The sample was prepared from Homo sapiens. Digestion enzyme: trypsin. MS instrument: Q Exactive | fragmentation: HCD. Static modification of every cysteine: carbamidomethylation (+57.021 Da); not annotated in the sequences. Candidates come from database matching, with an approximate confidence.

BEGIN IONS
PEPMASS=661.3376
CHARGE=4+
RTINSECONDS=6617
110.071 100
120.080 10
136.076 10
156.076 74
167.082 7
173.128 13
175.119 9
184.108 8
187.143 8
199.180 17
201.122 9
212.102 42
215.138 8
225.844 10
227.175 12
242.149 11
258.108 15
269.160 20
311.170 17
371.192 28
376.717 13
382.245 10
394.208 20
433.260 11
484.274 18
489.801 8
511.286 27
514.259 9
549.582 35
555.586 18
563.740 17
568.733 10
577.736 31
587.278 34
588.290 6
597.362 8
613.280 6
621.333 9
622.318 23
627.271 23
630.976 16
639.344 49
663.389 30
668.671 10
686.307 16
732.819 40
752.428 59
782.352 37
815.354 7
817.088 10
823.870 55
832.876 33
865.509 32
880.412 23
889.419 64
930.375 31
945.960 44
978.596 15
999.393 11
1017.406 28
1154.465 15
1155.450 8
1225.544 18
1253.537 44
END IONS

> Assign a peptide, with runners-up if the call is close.
RDLEGDEDSHVPNVTLLIQELIH (confidence 99%)

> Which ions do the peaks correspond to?
  110.071 Imm-H
  156.076 y(1)
  889.419 b(16)^2
  752.428 y(6)
  823.870 b(15)-H2O^2
  639.344 y(5)
  945.960 b(17)^2
  1253.537 b(11)
  212.102 internal PN
  732.819 b(13)^2
  782.352 b(14)^2
  832.876 b(15)^2
  865.509 y(7)
  577.736 b(10)^2
  930.375 b(8)
  1017.406 b(9)
  371.192 internal IQE
  511.286 y(4)
  880.412 b(16)-H2O^2
  627.271 b(11)^2
  622.318 y(5)-NH3
  269.160 y(2)
  484.274 internal LIQE
  1225.544 a(11)
  555.586 b(15)^3
  311.170 y(5)-H2O^2
  199.180 internal LL-CO
  686.307 b(6)
  630.976 b(17)^3
  258.108 internal QE
  1154.465 b(10)
  978.596 y(8)
  376.717 y(6)^2
  173.128 internal VT-CO
  227.175 internal LL
  242.149 internal IQ
  999.393 b(9)-H2O
  433.260 y(7)^2
  382.245 y(3)
  568.733 b(10)-H2O^2
  668.671 b(18)^3
  621.333 y(5)-H2O
  201.122 internal VT
  514.259 b(4)
  187.143 internal TL-CO
  215.138 internal TL
  184.108 b(3)-H2O^2
  489.801 y(8)^2
  815.354 b(7)

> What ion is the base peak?
Assignment for m/z 110.071: Imm-H, i.e. the immonium ion of histidine.

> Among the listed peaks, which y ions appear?
y1, y2, y3, y4, y5, y6, y7 and y8.

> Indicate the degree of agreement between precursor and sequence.
The expected m/z is 661.3410, making the error -5.1 ppm.